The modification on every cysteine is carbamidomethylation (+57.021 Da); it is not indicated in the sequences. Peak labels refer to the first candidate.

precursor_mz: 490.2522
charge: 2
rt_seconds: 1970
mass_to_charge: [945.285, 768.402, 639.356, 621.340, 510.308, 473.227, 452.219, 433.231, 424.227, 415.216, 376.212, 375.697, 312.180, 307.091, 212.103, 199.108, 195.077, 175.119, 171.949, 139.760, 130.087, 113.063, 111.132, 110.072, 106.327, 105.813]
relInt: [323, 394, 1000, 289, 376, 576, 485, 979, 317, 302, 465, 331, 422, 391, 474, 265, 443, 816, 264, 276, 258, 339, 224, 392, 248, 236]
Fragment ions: 175.119 (y1); 312.180 (y2); 639.356 (y5); 768.402 (y6); 433.231 (y7++); 212.103 (b2); 375.697 (y6-H2O++); 424.227 (y7-H2O++); 195.077 (b2-NH3); 110.072 (imm. H)
Sequence: NPEEVVHR
Estimated confidence: 99%
Formula: C41H66N14O14 | Calculated monoisotopic mass: 978.4883 Da | Error: +1.6 ppm | Explained intensity: 51% | Bonds covered: 5 of 7 | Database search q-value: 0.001 | Protein match: CCT-theta (LOC112292691, A9U1I5) | Species: Physcomitrium patens | Neutral mass: 978.490 Da

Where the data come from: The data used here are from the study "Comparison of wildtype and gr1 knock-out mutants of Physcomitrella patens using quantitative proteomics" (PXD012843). Source species: Physcomitrium patens. Sample conditions: material: protonema; treatment: high light; time: 1 h; mixed genotypes: wild type background (plastid roGFP2 sensor line) and gr1 knockout. Digestion enzyme: trypsin. Setup: Q Exactive, HCD.